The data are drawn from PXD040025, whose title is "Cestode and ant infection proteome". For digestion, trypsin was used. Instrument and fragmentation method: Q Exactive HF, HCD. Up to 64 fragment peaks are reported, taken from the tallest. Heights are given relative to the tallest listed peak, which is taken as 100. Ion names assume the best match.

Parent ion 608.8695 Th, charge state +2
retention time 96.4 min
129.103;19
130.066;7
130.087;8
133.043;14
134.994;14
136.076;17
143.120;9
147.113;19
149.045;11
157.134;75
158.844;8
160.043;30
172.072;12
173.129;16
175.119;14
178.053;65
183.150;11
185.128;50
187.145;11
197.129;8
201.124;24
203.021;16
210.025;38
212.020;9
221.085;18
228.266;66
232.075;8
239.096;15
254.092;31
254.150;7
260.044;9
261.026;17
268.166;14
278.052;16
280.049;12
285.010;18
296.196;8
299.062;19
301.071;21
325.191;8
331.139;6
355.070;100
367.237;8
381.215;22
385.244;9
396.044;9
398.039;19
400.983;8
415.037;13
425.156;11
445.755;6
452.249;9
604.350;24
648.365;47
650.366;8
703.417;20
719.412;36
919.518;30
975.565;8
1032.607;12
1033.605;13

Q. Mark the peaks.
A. 147.113 is y1; 381.215 is y3; 452.249 is y4; 648.365 is y6; 719.412 is y7; 919.518 is y9; 1032.607 is y10; 185.128 is b2; 385.244 is b4; 129.103 is y1-H2O; 130.087 is y1-NH3; 367.237 is b4-H2O; 157.134 is a2; 268.166 is internal-APV; 1033.605 is y10 M+1

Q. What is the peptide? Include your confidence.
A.
1) AIISLAPVAFSK [0.99]

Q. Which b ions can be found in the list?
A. b2 and b4.